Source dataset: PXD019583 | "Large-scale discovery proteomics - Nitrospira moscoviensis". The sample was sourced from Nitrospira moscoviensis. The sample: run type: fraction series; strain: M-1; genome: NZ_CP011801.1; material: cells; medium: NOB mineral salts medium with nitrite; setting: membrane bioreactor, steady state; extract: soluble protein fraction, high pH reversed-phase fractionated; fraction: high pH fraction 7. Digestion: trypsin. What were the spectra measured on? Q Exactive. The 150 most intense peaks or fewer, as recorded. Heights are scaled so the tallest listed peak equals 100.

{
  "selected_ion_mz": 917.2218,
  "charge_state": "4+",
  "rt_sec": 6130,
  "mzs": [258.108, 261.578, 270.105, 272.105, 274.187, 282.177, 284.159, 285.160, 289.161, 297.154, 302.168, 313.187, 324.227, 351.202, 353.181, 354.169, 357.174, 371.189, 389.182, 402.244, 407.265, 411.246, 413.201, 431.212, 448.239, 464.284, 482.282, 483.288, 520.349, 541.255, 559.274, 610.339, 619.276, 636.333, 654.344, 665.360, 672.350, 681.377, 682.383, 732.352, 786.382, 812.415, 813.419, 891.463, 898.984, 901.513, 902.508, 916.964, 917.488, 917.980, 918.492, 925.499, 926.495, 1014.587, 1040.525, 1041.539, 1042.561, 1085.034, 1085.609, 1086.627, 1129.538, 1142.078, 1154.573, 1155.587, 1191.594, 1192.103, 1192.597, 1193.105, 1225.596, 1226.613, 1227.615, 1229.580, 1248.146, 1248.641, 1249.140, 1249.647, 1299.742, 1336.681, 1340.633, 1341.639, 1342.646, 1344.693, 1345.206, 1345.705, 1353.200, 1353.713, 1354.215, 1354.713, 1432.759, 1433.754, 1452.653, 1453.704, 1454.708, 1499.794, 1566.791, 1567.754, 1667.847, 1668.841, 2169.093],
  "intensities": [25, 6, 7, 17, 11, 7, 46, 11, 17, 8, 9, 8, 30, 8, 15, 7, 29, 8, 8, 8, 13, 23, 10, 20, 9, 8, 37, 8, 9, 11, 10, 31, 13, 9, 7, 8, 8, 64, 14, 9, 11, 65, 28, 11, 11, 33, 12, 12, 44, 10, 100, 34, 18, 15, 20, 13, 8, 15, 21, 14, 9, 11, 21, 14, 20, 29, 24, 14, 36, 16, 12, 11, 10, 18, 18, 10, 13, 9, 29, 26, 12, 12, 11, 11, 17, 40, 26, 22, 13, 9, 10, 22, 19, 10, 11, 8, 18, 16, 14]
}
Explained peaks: 274.19 y2, 411.25 y3, 482.28 y4, 610.34 y5, 681.38 y6, 812.42 y7, 925.50 y8, 1040.53 y9, 1154.57 y10, 1225.60 y11, 1340.63 y12, 1453.70 y13, 1566.79 y14, 1667.85 y15, 1191.59 y21 2+, 1248.15 y22 2+, 1353.20 y24 2+, 302.17 b3, 431.21 b4, 559.27 b5, 672.35 b6, 1344.69 y24-NH3 2+, 284.16 b3-H2O, 413.20 b4-H2O, 541.26 b5-H2O, 654.34 b6-H2O, 258.11 EQ internal, 324.23 PIL internal, 353.18 EQI-H2O internal, 357.17 VEQ internal, 371.19 EQI internal, 285.16 b3-H2O M+1, 483.29 y4 M+1, 682.38 y6 M+1, 813.42 y7 M+1, 926.50 y8 M+1, 1192.10 y21 2+ M+1, 1192.60 y21 2+ M+2, 1193.11 y21 2+ M+3, 1248.64 y22 2+ M+1, 1249.14 y22 2+ M+2, 1249.65 y22 2+ M+3, 1341.64 y12 M+1, 1342.65 y12 M+2, 1345.21 y24-NH3 2+ M+1, 1345.71 y24-NH3 2+ M+2, 1353.71 y24 2+ M+1, 1354.22 y24 2+ M+2, 1354.71 y24 2+ M+3, 1454.71 y13 M+1, 1668.84 y15 M+1
Candidate: TTVEQIMSAPILTIEENKTLLDANDLMAQAHVR
Match confidence: 0.99
Mods: none | Chemical formula: C157H265N43O53S2 | Calculated monoisotopic mass: 3664.8804 Da | Bond coverage: 21 of 32 | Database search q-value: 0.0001 | From protein: CBS domain-containing protein (NITMOv2_1775, A0A0K2GB69) | Location: 69-101 | Species: Nitrospira moscoviensis
Looks chimeric with: SFTAETIAIGSELLIGGR [z=2] - 289.16 y3, 402.24 y4, 1014.59 y10, 1433.75 b14